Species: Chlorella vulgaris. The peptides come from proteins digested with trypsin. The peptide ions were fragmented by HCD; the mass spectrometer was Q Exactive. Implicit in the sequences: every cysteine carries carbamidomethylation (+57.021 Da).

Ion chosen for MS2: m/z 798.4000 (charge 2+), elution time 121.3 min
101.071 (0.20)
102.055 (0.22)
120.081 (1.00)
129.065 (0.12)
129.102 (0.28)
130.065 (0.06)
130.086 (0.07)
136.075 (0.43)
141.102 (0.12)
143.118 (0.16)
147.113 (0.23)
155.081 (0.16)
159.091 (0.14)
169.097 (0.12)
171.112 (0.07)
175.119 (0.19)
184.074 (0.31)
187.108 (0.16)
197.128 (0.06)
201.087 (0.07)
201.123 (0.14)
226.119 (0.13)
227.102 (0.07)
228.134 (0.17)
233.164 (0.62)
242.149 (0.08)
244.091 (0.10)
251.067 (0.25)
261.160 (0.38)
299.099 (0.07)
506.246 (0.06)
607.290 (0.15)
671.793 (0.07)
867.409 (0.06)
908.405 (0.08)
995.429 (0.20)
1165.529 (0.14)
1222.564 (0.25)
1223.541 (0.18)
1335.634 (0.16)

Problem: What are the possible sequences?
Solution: LFLGGLSWDTTEEK (confidence 99%)

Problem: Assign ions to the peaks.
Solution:
imm. E	102.055
imm. F	120.081
y1-H2O	129.102
y1-NH3	130.086
int LG-CO	143.118
y1	147.113
imm. W	159.091
int LG	171.112
int LS	201.123
int LGG	228.134
a2	233.164
b2	261.160
y4	506.246
y5	607.290
y7	908.405
y8	995.429
y10	1165.529
y11	1222.564
y12	1335.634

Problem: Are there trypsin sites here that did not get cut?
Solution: Zero missed sites.

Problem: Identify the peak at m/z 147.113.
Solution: m/z 147.113 = y1; the last residue (K), charge 1+.

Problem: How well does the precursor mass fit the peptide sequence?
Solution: The calculated m/z is 798.4012, so the error is -1.5 ppm.

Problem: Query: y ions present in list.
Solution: y1, y4, y5, y7, y8, y10, y11 and y12.